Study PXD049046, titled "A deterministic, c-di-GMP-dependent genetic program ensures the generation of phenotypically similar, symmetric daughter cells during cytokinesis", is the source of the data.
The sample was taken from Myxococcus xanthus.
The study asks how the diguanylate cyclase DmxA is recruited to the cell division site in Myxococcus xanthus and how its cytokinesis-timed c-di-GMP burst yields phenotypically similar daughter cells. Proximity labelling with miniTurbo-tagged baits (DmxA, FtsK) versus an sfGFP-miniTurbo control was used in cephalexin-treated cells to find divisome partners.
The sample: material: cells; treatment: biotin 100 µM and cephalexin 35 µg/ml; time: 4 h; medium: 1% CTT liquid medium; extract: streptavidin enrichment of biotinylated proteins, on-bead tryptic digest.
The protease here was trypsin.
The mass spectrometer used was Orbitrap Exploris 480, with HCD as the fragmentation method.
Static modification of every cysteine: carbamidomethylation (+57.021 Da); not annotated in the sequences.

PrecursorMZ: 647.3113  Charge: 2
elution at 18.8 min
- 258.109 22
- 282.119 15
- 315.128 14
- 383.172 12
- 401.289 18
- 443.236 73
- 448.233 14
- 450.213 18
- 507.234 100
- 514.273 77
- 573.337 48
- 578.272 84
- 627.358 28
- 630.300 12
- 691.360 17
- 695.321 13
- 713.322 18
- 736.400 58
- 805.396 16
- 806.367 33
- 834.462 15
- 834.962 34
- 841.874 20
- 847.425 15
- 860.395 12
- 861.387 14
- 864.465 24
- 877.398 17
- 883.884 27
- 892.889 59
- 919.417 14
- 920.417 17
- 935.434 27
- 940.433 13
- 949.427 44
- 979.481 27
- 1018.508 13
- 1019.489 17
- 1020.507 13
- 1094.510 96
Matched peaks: 401.289 -> y3 | 573.337 -> y5 | 736.400 -> y6 | 864.465 -> y7 | 979.481 -> y8 | 1094.510 -> y9 | 315.128 -> b3 | 847.425 -> y7-NH3
Putative peptide: AQDDQYGDILR (confidence 0.90)
PTMs: none; Formula: C54H84N16O21; Calculated mass: 1292.5997 Da; Cleavages seen: 6 of 10; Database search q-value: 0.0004; From protein: Transcription termination/antitermination protein NusA (nusA, A0AAE6KRH6); Species: Myxococcus xanthus